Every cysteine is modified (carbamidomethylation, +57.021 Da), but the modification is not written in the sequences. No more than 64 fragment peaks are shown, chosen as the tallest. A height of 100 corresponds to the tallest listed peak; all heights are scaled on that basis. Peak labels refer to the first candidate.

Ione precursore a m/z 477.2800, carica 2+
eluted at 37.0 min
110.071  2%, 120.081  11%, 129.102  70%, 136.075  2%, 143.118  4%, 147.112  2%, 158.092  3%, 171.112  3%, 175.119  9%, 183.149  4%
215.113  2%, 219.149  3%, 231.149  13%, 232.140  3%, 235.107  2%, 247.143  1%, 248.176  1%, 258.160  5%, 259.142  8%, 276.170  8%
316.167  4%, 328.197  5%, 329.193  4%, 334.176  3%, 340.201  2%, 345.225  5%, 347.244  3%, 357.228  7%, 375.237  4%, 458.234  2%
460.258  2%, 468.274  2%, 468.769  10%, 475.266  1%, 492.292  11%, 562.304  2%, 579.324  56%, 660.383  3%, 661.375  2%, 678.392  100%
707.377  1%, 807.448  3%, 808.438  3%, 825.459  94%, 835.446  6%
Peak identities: y1 +R (175.119), y2 +G (232.140), y3 +L (345.225), y4 +F (492.292), y5 +S (579.324), y6 +V (678.392), y7 +F (825.459), b2 +KF (276.170), b3 +V (375.237), y1-NH3 (158.092), y2-NH3 (215.113), y3-NH3 (328.197), y4-NH3 (475.266), y6-H2O (660.383), y7-H2O (807.448), y7-NH3 (808.438), b2-H2O (258.160), b2-NH3 (259.142), b3-H2O (357.228), a2 (248.176), a3 (347.244), p-H2O++ (468.274), p-NH3++ (468.769), int. LG-CO (143.118), int. LG (171.112), int. FV-CO (219.149), int. SF (235.107), int. FV (247.143), int. FVS-H2O (316.167), int. FVS (334.176), imm. F (120.081)
Ranked matches:
  KFVSFLGR, 99%
Modified residues: none
Molecular formula: C46H72N12O10
Theoretical neutral mass: 952.5494 Da
Precursor mass error: -4.2 ppm
Explained intensity: 77%
Bonds covered: 7 of 7
Source protein: Importin subunit alpha-1 (KPNA2, P52292)
Precursor neutral mass: 952.545 Da
Residues the ladder does not order: none

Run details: Biological source: Homo sapiens. Fragmentation | HCD.